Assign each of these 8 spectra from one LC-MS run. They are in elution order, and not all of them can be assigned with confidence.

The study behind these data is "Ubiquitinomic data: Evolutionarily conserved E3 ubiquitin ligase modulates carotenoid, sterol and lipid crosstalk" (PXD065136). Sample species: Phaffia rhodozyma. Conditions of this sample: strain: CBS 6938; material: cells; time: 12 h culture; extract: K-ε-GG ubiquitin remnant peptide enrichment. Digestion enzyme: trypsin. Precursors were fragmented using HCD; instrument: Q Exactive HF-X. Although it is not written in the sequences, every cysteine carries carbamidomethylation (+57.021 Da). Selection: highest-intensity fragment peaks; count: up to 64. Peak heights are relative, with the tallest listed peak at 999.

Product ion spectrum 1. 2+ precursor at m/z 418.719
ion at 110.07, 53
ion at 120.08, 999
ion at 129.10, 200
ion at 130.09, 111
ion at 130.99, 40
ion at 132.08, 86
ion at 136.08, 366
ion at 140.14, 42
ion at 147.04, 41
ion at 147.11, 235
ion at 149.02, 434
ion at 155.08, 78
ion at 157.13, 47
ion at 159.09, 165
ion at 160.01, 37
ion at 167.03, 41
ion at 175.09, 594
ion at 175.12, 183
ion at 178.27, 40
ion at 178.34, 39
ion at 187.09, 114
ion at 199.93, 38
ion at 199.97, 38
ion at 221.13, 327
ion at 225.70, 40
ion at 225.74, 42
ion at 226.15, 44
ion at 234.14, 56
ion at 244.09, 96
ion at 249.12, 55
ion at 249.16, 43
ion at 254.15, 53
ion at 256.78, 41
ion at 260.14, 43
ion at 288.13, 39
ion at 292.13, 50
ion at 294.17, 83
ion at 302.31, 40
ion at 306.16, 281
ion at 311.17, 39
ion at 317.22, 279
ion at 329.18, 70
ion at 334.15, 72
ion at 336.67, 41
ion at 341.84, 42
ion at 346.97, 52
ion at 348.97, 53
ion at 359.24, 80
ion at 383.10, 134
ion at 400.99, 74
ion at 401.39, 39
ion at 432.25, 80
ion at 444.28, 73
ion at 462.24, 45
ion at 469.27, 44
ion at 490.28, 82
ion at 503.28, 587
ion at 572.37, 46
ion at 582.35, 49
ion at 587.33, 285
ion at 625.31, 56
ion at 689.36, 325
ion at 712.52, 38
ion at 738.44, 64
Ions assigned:
m/z 147.11: y1
m/z 317.22: y3
m/z 432.25: y4
m/z 503.28: y5
m/z 689.36: y6
m/z 334.15: b2
m/z 129.10: y1-18
m/z 130.09: y1-17
m/z 336.67: y6-17(2+)
m/z 306.16: a2
m/z 244.09: internal ADG
m/z 120.08: Imm-F
m/z 159.09: Imm-W
Ranking:
1. FWADGLK - 98%
PTMs: none
Molecular formula: C41H57N9O10
Termini: one end was not made by the enzyme

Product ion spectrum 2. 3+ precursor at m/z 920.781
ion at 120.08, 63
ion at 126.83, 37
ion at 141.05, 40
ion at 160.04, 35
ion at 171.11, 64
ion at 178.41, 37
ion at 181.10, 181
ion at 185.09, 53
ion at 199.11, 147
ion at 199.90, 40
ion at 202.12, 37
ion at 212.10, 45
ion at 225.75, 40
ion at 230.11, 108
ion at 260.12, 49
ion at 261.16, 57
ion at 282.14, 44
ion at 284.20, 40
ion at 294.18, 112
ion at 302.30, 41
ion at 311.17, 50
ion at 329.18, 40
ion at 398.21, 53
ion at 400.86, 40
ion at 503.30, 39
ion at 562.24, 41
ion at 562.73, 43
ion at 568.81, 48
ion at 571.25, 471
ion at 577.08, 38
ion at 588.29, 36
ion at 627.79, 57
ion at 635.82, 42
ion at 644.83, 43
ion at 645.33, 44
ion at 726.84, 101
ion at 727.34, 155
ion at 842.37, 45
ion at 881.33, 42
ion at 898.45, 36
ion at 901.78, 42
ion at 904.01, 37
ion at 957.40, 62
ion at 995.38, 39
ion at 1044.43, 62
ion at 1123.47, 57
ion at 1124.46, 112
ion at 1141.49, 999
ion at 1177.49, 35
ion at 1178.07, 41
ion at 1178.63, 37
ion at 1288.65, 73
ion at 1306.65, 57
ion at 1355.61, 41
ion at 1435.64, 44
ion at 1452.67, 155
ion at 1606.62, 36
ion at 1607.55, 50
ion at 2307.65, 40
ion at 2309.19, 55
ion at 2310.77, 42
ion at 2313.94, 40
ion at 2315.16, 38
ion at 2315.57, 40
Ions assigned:
m/z 261.16: y2
m/z 398.21: y3
m/z 727.34: y6
m/z 842.37: y7
m/z 957.40: y8
m/z 1044.43: y9
m/z 1141.49: y10
m/z 571.25: y10(2+)
m/z 627.79: y11(2+)
m/z 1355.61: y12
m/z 1452.67: y13
m/z 726.84: y13(2+)
m/z 230.11: b2
m/z 329.18: b3
m/z 1306.65: b11
m/z 1123.47: y10-18
m/z 1124.46: y10-17
m/z 562.24: y10-18(2+)
m/z 562.73: y10-17(2+)
m/z 1435.64: y13-17
m/z 212.10: b2-18
m/z 311.17: b3-18
m/z 1288.65: b11-18
m/z 644.83: b11-18(2+)
m/z 645.33: b11-17(2+)
m/z 202.12: a2
m/z 171.11: internal TP-28
m/z 181.10: internal TP-18
m/z 185.09: internal PS
m/z 199.11: internal TP
m/z 260.12: internal SAT
m/z 503.30: internal K(gg)FI
m/z 120.08: Imm-F
Ranking:
1. QTVSEK(gg)FISATPTIPSDDNNTHNK via the M+2 peak - 99%
PTMs: a diglycine remnant of ubiquitin on K6
Molecular formula: C116H184N34O44

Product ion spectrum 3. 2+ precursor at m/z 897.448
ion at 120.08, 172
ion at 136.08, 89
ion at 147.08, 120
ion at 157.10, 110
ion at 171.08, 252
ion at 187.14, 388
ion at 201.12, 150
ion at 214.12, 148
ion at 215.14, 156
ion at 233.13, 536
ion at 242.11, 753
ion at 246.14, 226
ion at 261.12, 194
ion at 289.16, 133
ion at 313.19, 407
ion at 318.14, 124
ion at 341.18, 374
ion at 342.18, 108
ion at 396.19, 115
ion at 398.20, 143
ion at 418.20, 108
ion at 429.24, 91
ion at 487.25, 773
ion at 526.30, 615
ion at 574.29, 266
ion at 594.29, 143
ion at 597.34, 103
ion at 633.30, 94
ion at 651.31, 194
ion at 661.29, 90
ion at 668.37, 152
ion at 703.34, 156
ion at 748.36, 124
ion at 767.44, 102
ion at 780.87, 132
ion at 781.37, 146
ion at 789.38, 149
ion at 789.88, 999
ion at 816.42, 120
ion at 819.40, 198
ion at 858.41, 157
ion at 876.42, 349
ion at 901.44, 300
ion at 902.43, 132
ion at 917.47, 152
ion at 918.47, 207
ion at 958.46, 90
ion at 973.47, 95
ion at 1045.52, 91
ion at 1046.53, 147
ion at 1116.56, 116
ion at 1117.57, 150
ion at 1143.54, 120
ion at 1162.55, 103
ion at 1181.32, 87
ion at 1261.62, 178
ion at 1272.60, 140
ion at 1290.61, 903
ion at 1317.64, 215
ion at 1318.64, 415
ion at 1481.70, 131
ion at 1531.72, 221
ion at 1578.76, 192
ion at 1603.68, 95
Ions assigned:
m/z 289.16: y2
m/z 418.20: y3
m/z 574.29: y5
m/z 703.34: y6
m/z 816.42: y7
m/z 917.47: y8
m/z 1045.52: y9
m/z 1116.56: y10
m/z 1317.64: y13
m/z 789.38: y15(2+)
m/z 215.14: b2
m/z 780.87: y15-17(2+)
m/z 958.46: b10-18
m/z 187.14: a2
m/z 136.08: Imm-Y
m/z 781.37: y15-17(2+) isotope
m/z 789.88: y15(2+) isotope
m/z 918.47: y8 isotope
m/z 1117.57: y10 isotope
m/z 1318.64: y13 isotope
Ranking:
1. TLPYGGSAQTLEGVENR via the M+2 peak - 99%
PTMs: none
Molecular formula: C76H122N22O28

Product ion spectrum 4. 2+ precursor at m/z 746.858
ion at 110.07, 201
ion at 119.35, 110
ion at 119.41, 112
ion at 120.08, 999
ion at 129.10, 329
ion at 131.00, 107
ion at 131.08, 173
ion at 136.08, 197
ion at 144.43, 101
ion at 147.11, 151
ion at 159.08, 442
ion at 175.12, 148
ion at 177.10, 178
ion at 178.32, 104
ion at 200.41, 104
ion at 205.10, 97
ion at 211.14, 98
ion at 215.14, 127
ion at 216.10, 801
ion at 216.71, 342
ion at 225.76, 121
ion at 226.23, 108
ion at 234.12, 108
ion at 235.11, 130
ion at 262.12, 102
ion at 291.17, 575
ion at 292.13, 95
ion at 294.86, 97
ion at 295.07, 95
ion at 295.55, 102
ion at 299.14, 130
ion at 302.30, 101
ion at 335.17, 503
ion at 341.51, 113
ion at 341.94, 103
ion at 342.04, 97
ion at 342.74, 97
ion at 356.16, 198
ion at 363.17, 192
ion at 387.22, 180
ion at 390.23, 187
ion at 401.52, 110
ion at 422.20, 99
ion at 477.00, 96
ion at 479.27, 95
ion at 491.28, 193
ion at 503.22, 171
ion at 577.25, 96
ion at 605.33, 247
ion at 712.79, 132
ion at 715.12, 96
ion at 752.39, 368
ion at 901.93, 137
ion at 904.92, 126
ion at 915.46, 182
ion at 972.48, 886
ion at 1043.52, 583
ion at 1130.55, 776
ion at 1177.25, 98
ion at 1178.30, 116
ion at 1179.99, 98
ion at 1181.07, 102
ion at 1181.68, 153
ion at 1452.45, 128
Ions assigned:
m/z 147.11: y1
m/z 291.17: y3
m/z 390.23: y4
m/z 491.28: y5
m/z 605.33: y6
m/z 752.39: y7
m/z 915.46: y8
m/z 972.48: y9
m/z 1043.52: y10
m/z 1130.55: y11
m/z 159.08: b2
m/z 216.10: b3
m/z 363.17: b4
m/z 129.10: y1-18
m/z 503.22: b6-18
m/z 131.08: a2
m/z 335.17: a4
m/z 177.10: internal GF-28
m/z 205.10: internal GF
m/z 234.12: internal FN-28
m/z 235.11: internal FS
m/z 262.12: internal FN
m/z 292.13: internal GFS
m/z 120.08: Imm-F
m/z 136.08: Imm-Y
Ranking:
1. TGGFSAGYFNTVGSK - 99%
PTMs: none
Molecular formula: C67H97N17O22
Termini: one end was not made by the enzyme

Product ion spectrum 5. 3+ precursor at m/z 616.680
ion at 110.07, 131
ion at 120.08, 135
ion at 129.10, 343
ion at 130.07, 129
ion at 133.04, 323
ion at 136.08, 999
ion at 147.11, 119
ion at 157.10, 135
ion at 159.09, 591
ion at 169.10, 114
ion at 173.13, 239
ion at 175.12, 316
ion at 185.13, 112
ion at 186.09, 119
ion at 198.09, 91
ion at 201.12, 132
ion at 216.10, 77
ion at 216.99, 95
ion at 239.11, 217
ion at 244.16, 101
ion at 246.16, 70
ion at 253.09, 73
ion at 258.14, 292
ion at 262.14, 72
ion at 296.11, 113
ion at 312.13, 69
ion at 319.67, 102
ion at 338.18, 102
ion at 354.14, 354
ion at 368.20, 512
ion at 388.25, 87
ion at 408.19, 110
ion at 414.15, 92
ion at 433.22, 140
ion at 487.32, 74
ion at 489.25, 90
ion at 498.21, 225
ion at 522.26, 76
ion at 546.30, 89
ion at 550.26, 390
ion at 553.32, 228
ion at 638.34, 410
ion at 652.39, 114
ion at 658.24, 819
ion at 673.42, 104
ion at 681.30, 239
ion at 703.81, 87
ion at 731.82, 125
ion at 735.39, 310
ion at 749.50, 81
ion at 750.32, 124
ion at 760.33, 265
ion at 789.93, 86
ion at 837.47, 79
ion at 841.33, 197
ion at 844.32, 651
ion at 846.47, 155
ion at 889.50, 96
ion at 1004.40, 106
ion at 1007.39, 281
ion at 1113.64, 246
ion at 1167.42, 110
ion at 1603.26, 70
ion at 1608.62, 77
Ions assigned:
m/z 175.12: y1
m/z 246.16: y2
m/z 638.34: y6
m/z 319.67: y6(2+)
m/z 735.39: y7
m/z 368.20: y7(2+)
m/z 789.93: y14(2+)
m/z 846.47: y15(2+)
m/z 157.10: b1
m/z 749.50: b6
m/z 1113.64: b9
m/z 837.47: b15(2+)
m/z 262.14: y5-18(2+)
m/z 129.10: a1
m/z 433.22: internal PPTH
m/z 110.07: Imm-H
m/z 136.08: Imm-Y
Ranking:
1. (carb)-IIIRPLYSNPPTHGAR - 40%
2. none of these - 60%

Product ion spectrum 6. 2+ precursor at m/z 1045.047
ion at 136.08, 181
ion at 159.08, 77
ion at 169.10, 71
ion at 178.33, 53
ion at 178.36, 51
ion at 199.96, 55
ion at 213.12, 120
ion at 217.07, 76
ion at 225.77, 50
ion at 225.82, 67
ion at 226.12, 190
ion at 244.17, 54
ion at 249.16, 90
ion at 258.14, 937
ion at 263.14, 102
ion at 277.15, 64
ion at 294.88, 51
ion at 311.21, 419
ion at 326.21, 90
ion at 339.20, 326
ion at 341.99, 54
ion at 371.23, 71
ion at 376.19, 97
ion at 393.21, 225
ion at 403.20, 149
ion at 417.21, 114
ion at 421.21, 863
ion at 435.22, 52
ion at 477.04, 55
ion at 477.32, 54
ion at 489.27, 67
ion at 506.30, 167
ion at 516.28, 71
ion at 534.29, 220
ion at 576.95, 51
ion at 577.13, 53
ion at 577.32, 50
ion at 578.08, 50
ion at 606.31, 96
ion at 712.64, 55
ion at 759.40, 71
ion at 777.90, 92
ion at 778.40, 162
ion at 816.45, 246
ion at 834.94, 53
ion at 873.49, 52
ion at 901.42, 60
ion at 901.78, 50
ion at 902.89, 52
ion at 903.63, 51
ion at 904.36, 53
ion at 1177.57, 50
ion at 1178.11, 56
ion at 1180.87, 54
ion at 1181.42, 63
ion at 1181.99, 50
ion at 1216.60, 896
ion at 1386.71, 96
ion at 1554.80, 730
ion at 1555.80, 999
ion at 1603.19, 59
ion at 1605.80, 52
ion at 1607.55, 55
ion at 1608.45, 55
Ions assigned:
m/z 606.31: y6
m/z 816.45: y8
m/z 1216.60: y12
m/z 1386.71: y14
m/z 1554.80: y16
m/z 777.90: y16(2+)
m/z 159.08: b2
m/z 258.14: b3
m/z 421.21: b4
m/z 534.29: b5
m/z 759.40: b8
m/z 403.20: b4-18
m/z 516.28: b5-18
m/z 393.21: a4
m/z 506.30: a5
m/z 169.10: internal PA
m/z 226.12: internal PAG
m/z 249.16: internal YI-28
m/z 263.14: internal VY
m/z 277.15: internal YI
m/z 339.20: internal IPAG
m/z 136.08: Imm-Y
m/z 778.40: y16(2+) isotope
m/z 1555.80: y16 isotope
Ranking:
1. SAVYIPAGIPSSEPITSSPSK via the M+1 peak - 90%
PTMs: none
Molecular formula: C93H150N22O32

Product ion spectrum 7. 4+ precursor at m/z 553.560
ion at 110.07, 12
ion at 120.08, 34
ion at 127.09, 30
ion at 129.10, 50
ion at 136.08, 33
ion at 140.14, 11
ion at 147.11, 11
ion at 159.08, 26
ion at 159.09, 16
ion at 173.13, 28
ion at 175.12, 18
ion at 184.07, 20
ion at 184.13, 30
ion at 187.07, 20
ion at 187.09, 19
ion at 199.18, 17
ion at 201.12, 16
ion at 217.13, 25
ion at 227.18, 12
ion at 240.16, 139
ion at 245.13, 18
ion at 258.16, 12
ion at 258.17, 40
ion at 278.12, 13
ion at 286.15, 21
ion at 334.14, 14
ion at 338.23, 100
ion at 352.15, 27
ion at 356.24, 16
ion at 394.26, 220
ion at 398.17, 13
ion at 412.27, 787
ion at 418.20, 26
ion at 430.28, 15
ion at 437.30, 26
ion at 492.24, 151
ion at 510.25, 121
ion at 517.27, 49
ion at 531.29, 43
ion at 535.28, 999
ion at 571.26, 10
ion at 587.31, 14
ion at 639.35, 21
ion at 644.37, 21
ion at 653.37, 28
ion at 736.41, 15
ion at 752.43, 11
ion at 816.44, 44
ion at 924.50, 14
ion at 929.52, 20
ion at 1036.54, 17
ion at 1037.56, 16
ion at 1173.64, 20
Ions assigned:
m/z 147.11: y1
m/z 173.13: y3(2+)
m/z 653.37: y6
m/z 816.44: y7
m/z 929.52: y8
m/z 1173.64: y10
m/z 286.15: b2
m/z 924.50: b8
m/z 129.10: y1-18
m/z 258.16: a2
m/z 110.07: Imm-H
m/z 120.08: Imm-F
m/z 136.08: Imm-Y
m/z 159.09: Imm-W
Ranking:
1. VWIKPNGELPFLYGNHVVK via the M+1 peak - 90%
PTMs: none
Molecular formula: C107H160N26O25

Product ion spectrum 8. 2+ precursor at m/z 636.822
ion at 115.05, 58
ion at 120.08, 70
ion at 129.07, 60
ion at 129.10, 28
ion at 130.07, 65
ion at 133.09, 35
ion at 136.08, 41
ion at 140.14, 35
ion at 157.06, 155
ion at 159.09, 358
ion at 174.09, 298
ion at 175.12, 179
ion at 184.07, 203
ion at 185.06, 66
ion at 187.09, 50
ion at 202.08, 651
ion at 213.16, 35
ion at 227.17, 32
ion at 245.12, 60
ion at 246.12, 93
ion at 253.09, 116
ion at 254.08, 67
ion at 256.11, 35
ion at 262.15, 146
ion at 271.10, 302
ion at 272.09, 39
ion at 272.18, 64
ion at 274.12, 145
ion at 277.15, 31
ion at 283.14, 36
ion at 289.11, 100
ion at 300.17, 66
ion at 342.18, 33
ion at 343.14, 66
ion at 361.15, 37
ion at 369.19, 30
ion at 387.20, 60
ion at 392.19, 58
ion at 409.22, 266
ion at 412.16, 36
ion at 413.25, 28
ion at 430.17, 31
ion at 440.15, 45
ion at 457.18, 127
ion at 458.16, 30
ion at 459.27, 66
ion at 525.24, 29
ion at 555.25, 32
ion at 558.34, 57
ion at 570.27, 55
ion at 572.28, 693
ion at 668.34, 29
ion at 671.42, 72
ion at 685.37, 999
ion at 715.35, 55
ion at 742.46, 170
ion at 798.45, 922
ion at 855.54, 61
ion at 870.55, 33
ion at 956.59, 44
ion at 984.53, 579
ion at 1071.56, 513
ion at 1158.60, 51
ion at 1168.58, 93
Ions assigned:
m/z 175.12: y1
m/z 262.15: y2
m/z 409.22: y3
m/z 572.28: y4
m/z 685.37: y5
m/z 798.45: y6
m/z 984.53: y7
m/z 1071.56: y8
m/z 1158.60: y9
m/z 202.08: b2
m/z 289.11: b3
m/z 245.12: y2-17
m/z 392.19: y3-17
m/z 555.25: y4-17
m/z 668.34: y5-17
m/z 184.07: b2-18
m/z 185.06: b2-17
m/z 271.10: b3-18
m/z 272.09: b3-17
m/z 457.18: b4-18
m/z 570.27: b5-18
m/z 174.09: a2
m/z 227.17: internal LL
m/z 246.12: internal SW-28
m/z 256.11: internal SW-18
m/z 272.18: internal WL-28
m/z 274.12: internal SW
m/z 277.15: internal LY
m/z 300.17: internal WL
m/z 343.14: internal SSW-18
m/z 361.15: internal SSW
m/z 369.19: internal SWL-18
m/z 387.20: internal SWL
m/z 413.25: internal WLL
m/z 120.08: Imm-F
m/z 136.08: Imm-Y
m/z 159.09: Imm-W
Ranking:
1. NSSWLLYFSR - 99%
PTMs: none
Molecular formula: C60H85N15O16